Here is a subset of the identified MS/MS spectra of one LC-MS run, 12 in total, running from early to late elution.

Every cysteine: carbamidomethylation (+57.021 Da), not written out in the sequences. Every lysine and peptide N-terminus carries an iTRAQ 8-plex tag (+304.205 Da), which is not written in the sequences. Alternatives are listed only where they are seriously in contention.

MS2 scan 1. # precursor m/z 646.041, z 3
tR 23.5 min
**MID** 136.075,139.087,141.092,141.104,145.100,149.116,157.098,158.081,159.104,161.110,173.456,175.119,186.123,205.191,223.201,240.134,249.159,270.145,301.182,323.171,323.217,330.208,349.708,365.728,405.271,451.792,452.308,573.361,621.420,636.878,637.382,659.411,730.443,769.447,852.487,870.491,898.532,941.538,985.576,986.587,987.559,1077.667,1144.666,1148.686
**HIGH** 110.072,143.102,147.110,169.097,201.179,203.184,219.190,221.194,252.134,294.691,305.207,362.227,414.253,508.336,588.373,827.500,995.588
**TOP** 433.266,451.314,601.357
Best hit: GAPAPATAPAPAAHK [firm, 99%]
Peaks accounted for:
- y1, 451.314
- y2, 588.373
- y2^2, 294.691
- y3, 659.411
- y3^2, 330.208
- y4, 730.443
- y4^2, 365.728
- y5, 827.500
- y5^2, 414.253
- y6, 898.532
- y7, 995.588
- b1, 362.227
- b2, 433.266
- b4, 601.357
- b6, 769.447
- b7, 870.491
- b8, 941.538
- b7-18, 852.487
- a2, 405.271
- a4, 573.361
- internal AP, 169.097
- internal APA, 240.134
- internal PAT-18, 252.134
- internal PAT, 270.145
- imm(H), 110.072

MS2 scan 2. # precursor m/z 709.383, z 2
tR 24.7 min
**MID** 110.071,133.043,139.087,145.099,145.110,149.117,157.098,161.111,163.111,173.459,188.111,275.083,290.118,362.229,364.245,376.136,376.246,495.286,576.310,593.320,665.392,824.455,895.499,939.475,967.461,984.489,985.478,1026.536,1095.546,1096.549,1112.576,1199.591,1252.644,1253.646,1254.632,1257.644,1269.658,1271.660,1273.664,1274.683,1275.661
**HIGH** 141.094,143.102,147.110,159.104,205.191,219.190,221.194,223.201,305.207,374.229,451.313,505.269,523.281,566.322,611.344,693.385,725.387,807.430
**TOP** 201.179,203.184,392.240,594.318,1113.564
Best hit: SMAVNCK [firm, 99%]
Peaks accounted for:
- y1, 451.313
- y2, 611.344
- y3, 725.387
- y4, 824.455
- y5, 895.499
- y6, 1026.536
- b1, 392.240
- b2, 523.281
- b3, 594.318
- b4, 693.385
- b5, 807.430
- b6, 967.461
- b2-18, 505.269
- b3-18, 576.310
- a1, 364.245
- a2, 495.286
- a3, 566.322
- a4, 665.392
- imm(C(cam)), 133.043

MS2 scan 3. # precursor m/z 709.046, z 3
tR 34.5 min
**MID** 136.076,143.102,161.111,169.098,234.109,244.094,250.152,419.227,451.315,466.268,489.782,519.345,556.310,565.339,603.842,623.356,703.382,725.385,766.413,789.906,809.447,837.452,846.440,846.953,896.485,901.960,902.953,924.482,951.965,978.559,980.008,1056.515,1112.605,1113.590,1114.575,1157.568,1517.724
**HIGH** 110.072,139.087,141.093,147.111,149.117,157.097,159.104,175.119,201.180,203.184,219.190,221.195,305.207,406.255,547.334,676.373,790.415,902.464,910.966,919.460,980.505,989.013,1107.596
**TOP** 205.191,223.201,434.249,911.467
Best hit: ELENEVENEQKR [firm, 99%]
Peaks accounted for:
- y1, 175.119
- y5, 978.559
- y5^2, 489.782
- y6, 1107.596
- y7^2, 603.842
- y9^2, 725.385
- y10^2, 789.906
- y11^2, 846.440
- b1, 434.249
- b2, 547.334
- b3, 676.373
- b4, 790.415
- b5, 919.460
- y11-18^2, 837.452
- a1, 406.255
- a2, 519.345
- precursor-17^3, 703.382

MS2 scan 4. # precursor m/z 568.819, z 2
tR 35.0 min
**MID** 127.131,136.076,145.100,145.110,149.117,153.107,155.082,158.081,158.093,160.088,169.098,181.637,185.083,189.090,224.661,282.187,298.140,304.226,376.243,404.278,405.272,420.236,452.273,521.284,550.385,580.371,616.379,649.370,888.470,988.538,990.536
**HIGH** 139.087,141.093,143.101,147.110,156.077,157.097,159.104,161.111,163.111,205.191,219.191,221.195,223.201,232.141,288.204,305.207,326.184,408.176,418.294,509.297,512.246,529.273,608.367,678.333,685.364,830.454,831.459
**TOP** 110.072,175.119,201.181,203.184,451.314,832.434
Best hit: FGVPAEGR [good, 95%]
Peaks accounted for:
- y1, 175.119
- y2, 232.141
- y5, 529.273
- y7, 685.364
- b1, 452.273
- b2, 509.297
- b3, 608.367
- y1-17, 158.093
- y5-17, 512.246
- a3, 580.371

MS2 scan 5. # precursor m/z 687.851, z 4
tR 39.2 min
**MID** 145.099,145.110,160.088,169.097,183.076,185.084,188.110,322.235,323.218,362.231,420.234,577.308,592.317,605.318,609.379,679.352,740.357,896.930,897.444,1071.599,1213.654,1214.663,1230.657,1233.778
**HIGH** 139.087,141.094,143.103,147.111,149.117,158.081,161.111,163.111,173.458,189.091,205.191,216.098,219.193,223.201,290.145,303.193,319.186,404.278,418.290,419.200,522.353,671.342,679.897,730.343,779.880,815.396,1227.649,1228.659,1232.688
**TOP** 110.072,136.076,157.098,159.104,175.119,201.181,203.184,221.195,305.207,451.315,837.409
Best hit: SEASAFSNSHHVAYFEASAK [firm, 99%]
Peaks accounted for:
- y1, 451.315
- y2, 522.353
- y3, 609.379
- b3, 592.317
- b4, 679.352
- b6, 897.444
- b11^2, 730.343
- b12^2, 779.880
- b13^2, 815.396
- b14^2, 896.930
- imm(H), 110.072
- imm(Y), 136.076

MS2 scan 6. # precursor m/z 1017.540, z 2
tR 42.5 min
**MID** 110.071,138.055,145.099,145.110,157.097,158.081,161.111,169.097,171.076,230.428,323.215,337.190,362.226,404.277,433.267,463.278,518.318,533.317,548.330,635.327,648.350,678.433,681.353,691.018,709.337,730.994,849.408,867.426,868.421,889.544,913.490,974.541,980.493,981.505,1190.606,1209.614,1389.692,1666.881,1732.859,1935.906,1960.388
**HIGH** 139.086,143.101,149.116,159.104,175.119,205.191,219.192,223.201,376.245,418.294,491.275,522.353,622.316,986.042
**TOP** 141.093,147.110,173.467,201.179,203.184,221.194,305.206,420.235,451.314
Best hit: DAMSTGLTGAM(ox)GVAK [firm, 99%]
Peaks accounted for:
- y1, 451.314
- y2, 522.353
- y4, 678.433
- b1, 420.235
- b2, 491.275
- b3, 622.316
- b4, 709.337
- b6, 867.426
- b7, 980.493
- b10, 1209.614
- b6-18, 849.408
- a2, 463.278
- a4, 681.353

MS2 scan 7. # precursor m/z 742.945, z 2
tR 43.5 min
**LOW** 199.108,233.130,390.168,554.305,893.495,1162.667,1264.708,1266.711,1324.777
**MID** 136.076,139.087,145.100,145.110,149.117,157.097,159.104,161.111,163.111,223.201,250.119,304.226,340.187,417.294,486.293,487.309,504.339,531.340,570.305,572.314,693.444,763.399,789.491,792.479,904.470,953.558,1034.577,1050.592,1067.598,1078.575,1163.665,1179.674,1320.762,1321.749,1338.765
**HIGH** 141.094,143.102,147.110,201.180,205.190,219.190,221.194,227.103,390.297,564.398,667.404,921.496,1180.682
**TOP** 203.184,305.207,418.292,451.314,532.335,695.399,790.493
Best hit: INYPEIK [firm, 99%]
Peaks accounted for:
- y1, 451.314
- y2, 564.398
- y3, 693.444
- y4, 790.493
- y5, 953.558
- y6, 1067.598
- b1, 418.292
- b2, 532.335
- b3, 695.399
- b5, 921.496
- b6, 1034.577
- b5-17, 904.470
- a1, 390.297
- a2, 504.339
- a3, 667.404
- a5, 893.495
- internal PE-28, 199.108
- internal PE, 227.103
- internal PEI, 340.187
- imm(Y), 136.076

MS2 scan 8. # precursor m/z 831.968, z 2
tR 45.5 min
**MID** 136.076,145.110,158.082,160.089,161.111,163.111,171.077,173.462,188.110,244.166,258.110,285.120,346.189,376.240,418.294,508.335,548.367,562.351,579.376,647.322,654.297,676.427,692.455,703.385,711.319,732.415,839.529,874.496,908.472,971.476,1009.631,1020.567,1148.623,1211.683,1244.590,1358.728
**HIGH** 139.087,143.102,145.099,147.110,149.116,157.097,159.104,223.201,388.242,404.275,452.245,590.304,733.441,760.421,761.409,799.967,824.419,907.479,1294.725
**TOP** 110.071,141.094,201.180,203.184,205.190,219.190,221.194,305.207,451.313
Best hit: M(ox)SDGLFLQK [firm, 99%]
Peaks accounted for:
- y1, 451.313
- y2, 579.376
- y3, 692.455
- y4, 839.529
- y6, 1009.631
- y8, 1211.683
- b1, 452.245
- b3, 654.297
- b4, 711.319
- b5, 824.419
- b6, 971.476
- y2-17, 562.351
- b3-64, 590.304
- b4-64, 647.322
- b6-64, 907.479
- b8-64, 1148.623
- precursor-64^2, 799.967

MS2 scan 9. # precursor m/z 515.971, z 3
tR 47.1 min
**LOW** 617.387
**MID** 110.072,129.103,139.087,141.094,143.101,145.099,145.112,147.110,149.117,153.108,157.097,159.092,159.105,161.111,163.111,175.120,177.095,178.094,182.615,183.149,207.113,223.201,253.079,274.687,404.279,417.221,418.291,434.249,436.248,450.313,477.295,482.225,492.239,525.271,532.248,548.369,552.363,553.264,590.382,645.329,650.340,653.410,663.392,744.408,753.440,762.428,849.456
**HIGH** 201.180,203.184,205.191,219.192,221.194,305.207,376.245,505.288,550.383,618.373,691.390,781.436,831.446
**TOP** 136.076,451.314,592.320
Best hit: ATDVASFVK [firm, 99%]
Peaks accounted for:
- y1, 451.314
- y2, 550.383
- b1, 376.245
- b2, 477.295
- b3, 592.320
- b4, 691.390
- b5, 762.428
- b6, 849.456
- b5-18, 744.408
- b6-18, 831.446
- a4, 663.392

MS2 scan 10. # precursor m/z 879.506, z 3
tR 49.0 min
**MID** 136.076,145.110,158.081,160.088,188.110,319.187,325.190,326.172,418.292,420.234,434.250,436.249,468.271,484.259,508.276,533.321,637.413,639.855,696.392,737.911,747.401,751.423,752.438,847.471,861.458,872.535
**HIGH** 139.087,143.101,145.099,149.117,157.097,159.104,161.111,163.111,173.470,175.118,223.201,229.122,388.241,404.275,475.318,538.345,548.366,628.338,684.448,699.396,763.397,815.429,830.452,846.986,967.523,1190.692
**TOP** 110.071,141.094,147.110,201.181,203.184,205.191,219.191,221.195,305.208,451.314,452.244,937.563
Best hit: M(ox)PVDPPGKPEVIDVSK [good, 90%]
Peaks accounted for:
- y1, 451.314
- y2, 538.345
- y3, 637.413
- y4, 752.438
- y8, 1190.692
- y12^2, 937.563
- b1, 452.244
- b4-64, 699.396
- cleaved tag, 305.208

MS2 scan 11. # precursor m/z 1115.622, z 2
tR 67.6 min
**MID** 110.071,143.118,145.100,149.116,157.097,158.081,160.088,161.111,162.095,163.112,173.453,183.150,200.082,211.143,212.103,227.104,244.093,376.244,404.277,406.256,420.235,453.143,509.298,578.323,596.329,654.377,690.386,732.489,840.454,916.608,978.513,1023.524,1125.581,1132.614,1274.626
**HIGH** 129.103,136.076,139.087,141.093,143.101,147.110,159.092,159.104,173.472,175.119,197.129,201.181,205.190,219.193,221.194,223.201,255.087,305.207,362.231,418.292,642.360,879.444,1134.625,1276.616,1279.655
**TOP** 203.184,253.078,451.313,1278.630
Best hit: GFSPADVFVQWLQK [firm, 99%]
Peaks accounted for:
- y1, 451.313
- b1, 362.231
- b2, 509.298
- b3, 596.329
- b6, 879.444
- b7, 978.513
- b8, 1125.581
- b3-18, 578.323
- imm(W), 159.092

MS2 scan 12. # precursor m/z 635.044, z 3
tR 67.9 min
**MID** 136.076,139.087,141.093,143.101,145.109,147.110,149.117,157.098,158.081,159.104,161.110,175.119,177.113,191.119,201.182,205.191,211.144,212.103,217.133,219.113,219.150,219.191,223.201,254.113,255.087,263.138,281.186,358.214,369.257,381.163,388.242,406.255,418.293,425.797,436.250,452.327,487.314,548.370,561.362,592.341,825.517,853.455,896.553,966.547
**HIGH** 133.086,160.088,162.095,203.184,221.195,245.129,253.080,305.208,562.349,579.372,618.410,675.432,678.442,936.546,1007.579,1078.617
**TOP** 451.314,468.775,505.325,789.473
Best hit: TVLGNFAAFVQK [firm, 99%]
Peaks accounted for:
- y1, 451.314
- y2, 579.372
- y3, 678.442
- y4, 825.517
- y5, 896.553
- b1, 406.255
- b2, 505.325
- b3, 618.410
- b4, 675.432
- b5, 789.473
- b6, 936.546
- b7, 1007.579
- b8, 1078.617
- y2-18, 561.362
- y2-17, 562.349
- b2-18, 487.314

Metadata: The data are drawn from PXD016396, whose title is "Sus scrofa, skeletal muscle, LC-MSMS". Sample source (organism): Sus scrofa domesticus. Experimental condition: run type: fraction series; strain: Duroc x Landrace x Large White crossbred; material: longissimus dorsi skeletal muscle; multiplexed diets: control (1.31% lysine), lysine deficiency (0.83% lysine), lysine rescue, pooled reference; fraction: 14. For digestion, trypsin was used. Acquisition: HCD on Orbitrap Fusion.